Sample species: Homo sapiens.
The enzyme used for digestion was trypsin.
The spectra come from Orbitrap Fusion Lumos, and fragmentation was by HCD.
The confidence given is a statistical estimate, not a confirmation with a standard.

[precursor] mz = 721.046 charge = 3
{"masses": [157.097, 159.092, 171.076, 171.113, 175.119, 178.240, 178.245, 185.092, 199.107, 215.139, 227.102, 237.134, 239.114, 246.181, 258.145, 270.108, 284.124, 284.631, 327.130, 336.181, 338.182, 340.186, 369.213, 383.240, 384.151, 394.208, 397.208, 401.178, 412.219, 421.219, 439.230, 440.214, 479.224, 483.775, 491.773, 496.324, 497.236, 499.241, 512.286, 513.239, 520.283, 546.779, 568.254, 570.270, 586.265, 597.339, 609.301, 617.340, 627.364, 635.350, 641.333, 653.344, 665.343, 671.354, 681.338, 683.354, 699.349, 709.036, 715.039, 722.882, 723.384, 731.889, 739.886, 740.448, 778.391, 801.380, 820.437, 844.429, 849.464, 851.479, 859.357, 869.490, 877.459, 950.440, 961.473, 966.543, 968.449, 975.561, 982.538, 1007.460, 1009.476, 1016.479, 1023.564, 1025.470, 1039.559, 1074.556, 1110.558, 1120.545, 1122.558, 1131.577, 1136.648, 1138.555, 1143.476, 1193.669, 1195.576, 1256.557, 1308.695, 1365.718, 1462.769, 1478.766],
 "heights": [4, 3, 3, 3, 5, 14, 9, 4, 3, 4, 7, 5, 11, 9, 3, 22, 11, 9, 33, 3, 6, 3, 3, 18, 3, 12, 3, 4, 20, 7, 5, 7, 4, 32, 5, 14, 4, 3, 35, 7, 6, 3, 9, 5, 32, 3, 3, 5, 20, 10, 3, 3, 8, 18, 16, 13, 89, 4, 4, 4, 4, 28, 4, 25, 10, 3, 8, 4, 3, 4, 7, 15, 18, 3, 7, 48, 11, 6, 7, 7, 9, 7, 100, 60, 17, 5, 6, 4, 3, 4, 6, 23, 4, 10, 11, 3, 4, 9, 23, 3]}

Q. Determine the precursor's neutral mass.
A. 2160.116 Da [(m/z − 1.00728) × 3].

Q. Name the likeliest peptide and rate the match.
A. HTVTM[+15.9949]IPGDGIGPELMLHVK
ID confidence: 99%

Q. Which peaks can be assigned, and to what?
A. 171.113 is int. GI, 199.107 is int. PE-CO, 227.102 is int. PE, 237.134 is int. HV, 239.114 is b2, 246.181 is y2, 270.108 is int. PGD, 284.124 is int. GPE, 284.631 is b5-H2O++, 327.130 is int. PGDG, 338.182 is b3, 340.186 is int. PEL, 383.240 is y3, 397.208 is int. IGPE, 421.219 is b4-H2O, 439.230 is b4, 440.214 is int. PGDGI, 483.775 is y8++, 496.324 is y4, 497.236 is int. PGDGIG, 512.286 is y9++, 513.239 is b10++, 568.254 is b5-H2O, 586.265 is b5, 597.339 is y11++, 627.364 is y5, 635.350 is b6-CH4SO, 671.354 is a6, 681.338 is b6-H2O, 699.349 is b6, 715.039 is precursor-H2O+++, 722.882 is y14-H2O++, 723.384 is y14-H2O++ 13C, 731.889 is y14++, 740.448 is y6, 778.391 is b7-H2O, 851.479 is y7-H2O, 869.490 is y7, 950.440 is b9-H2O, 961.473 is b10-CH4SO, 966.543 is y8, 968.449 is b9, 1007.460 is b10-H2O, 1023.564 is y9, 1025.470 is b10, 1074.556 is b11-CH4SO, 1110.558 is a11, 1120.545 is b11-H2O, 1131.577 is b12-CH4SO, 1136.648 is y10, 1138.555 is b11, 1193.669 is y11, 1195.576 is b12, 1308.695 is y12, 1365.718 is y13, 1462.769 is y14

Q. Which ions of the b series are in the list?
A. b2, b3, b4, b5, b6, b9, b10, b11 and b12.